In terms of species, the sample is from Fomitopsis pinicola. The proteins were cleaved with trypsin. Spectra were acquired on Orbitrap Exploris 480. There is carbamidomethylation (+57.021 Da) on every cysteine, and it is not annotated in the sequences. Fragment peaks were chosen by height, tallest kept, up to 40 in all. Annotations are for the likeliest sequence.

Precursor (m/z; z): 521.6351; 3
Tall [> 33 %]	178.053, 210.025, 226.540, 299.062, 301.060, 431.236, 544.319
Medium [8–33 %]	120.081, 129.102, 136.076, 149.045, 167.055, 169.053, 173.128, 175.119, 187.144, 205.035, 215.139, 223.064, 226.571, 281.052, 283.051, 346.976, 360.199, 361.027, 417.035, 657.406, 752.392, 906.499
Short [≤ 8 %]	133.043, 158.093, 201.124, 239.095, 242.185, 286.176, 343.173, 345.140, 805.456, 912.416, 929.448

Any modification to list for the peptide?
No, none.

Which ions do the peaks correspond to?
175.119: y1 +R | 360.199: y3 +NA | 431.236: y4 +A | 544.319: y5 +L | 657.406: y6 +I | 242.185: b2 +IK | 805.456: b7 | 906.499: b8 +T | 158.093: y1-NH3 | 343.173: y3-NH3 | 286.176: internal TLA | 136.076: imm. Y

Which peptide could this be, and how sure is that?
IKTLAYDTILANAR (prob. 0.99)

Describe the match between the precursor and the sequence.
Since the calculated m/z is 521.6349, the error works out to +0.4 ppm.

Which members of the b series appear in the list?
b2, b7 and b8.

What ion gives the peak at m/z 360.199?
That peak, m/z 360.199, is y3: the last 3 residues (NAR), charge 1+.